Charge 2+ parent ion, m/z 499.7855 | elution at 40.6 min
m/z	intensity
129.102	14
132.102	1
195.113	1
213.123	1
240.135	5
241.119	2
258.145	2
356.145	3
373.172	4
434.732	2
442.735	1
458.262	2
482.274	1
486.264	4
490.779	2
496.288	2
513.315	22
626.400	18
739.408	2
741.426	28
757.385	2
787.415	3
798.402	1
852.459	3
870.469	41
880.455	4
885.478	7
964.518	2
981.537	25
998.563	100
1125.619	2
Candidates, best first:
1) KEDIPRQL - 0.99
Modifications: none | Precursor mass error: +0.8 ppm | Explained intensity: 76% | Cleavages seen: 6 of 7 | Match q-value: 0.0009 | Protein: Translocating chain-associated membrane protein 1 (TRAM1, Q15629) | Organism: Homo sapiens
Peak assignments: y1 at 132.102; b2-H2O at 240.135; b2-NH3 at 241.119; b2 at 258.145; b3-NH3 at 356.145; b3 at 373.172; internal DIPR at 482.274; parent-H2O^2 at 490.779; y4-NH3 at 496.288; y4 at 513.315; y5 at 626.400; b6 at 739.408; y6 at 741.426; y7-H2O at 852.459; y7 at 870.469; parent at 998.563

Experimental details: The material is from Homo sapiens. The sample: material: primary tumor tissue (colon); clinical group: colorectal adenocarcinoma; extract: HLA class I peptides (W6/32 immunoprecipitation). Undigested sample; no protease applied. The mass spectrometer used for acquisition was Orbitrap Ascend.